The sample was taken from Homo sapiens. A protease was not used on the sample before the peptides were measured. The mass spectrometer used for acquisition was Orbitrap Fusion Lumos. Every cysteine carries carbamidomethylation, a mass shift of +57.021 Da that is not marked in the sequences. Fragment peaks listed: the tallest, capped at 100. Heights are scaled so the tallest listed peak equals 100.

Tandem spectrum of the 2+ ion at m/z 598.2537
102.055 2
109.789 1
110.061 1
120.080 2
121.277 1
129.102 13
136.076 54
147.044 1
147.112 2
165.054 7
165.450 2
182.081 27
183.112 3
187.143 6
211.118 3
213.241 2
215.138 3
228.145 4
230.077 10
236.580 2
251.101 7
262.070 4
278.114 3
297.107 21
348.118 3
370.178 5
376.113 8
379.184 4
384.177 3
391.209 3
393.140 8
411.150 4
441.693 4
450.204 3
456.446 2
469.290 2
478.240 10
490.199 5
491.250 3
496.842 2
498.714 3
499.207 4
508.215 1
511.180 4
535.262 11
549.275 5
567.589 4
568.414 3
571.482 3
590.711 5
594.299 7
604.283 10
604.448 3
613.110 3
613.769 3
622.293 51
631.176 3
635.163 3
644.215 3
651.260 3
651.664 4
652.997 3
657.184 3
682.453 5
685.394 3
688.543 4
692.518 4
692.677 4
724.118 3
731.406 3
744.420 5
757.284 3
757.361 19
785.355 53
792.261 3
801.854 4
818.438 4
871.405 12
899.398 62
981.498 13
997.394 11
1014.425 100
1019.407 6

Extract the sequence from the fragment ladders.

Taking the precursor at m/z 598.2537 with its charge of 2+, we get a neutral mass of 1194.493 Da.

y ions in order from the C-terminus, measured from water plus a proton (19.018):
y1 182.081: +163.063 = Y
y2 297.107: +115.026 = D
y3 411.150: +114.043 = N
MH+ exceeds the last y ion by 784.35, corresponding to an unresolved gap

The b ions, taken from the N-terminus, build up from a proton (1.007):
b2 228.145: +227.138 = maybe A + R, or L/I + N, or Q + V; order not shown
b3 391.209: +163.064 = Y
b4 478.240: +87.031 = S
b5 535.262: +57.022 = G
b6 622.293: +87.031 = S
b7 785.355: +163.062 = Y
b8 899.398: +114.043 = N
b9 1014.425: +115.027 = D
Interval from the last b ion to the full peptide (MH+ less H2O): 163.06 = Y

So far the sequence reads <gap 227.138>YSGSYNDY, with masses in place of the unread parts.

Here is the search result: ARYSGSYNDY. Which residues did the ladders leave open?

Gap 227.138 -> AR (227.138)
Its calculated mass is 1194.494 Da, and the precursor gives 1194.493.

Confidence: 0.99
Annotation:
182.081 → y1
297.107 → y2
411.150 → y3
228.145 → b2
391.209 → b3
478.240 → b4
535.262 → b5
622.293 → b6
785.355 → b7
899.398 → b8
450.204 → b8^2
1014.425 → b9
393.140 → y3-H2O
644.215 → y5-NH3
211.118 → b2-NH3
604.283 → b6-H2O
384.177 → b7-H2O^2
441.693 → b8-NH3^2
997.394 → b9-NH3
498.714 → b9-H2O^2
499.207 → b9-NH3^2
594.299 → a6
757.361 → a7
871.405 → a8
230.077 → int(ND)
251.101 → int(YS)
278.114 → int(YN)
136.076 → imm. Y